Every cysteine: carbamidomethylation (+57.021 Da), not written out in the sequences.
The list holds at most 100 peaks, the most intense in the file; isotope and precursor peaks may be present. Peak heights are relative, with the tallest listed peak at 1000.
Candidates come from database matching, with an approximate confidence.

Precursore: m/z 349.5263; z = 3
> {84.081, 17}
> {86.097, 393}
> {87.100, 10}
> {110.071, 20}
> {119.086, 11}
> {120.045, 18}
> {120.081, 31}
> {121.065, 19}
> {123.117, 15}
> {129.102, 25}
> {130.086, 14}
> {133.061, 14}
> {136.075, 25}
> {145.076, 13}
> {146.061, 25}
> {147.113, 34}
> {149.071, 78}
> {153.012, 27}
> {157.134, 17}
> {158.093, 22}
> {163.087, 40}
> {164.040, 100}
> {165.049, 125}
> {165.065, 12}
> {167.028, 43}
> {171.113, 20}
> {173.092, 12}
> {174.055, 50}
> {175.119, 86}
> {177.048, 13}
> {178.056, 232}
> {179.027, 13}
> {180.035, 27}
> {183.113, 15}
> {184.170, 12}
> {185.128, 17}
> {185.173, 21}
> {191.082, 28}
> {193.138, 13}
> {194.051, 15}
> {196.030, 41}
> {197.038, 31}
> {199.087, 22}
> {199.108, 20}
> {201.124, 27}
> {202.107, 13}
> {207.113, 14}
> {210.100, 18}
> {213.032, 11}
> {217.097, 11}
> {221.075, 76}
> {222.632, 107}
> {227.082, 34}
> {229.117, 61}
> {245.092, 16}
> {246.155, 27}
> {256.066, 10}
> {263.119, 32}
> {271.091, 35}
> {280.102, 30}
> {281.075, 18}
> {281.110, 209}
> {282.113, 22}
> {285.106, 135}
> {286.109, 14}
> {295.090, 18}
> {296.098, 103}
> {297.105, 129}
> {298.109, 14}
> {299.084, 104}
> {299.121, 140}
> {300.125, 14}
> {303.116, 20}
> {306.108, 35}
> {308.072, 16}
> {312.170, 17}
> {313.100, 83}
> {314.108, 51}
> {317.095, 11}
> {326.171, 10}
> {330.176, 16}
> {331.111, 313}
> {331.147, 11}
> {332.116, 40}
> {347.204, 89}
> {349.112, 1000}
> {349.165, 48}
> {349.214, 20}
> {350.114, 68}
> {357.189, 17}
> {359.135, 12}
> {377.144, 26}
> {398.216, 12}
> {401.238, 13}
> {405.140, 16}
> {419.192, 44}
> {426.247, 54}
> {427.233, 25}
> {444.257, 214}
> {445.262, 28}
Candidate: SVRTLAEDR
Match confidence: 0.75
Fragment matches:
| m/z | ion |
|---|---|
| 86.097 | imm. L/I |
| 87.100 | imm. L/I+i |
| 158.093 | y1-NH3 |
| 175.119 | y1 |
| 210.100 | y3(2+) |
| 222.632 | b4(2+) |
| 419.192 | y3 |
| 426.247 | b4-H2O |
| 427.233 | b4-NH3 |
| 444.257 | b4 |
| 445.262 | b4+i |

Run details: Species listed for the study: Caenorhabditis elegans and Homo sapiens. Protein cleavage by trypsin. MS2 spectra: HCD, acquired on Q Exactive HF.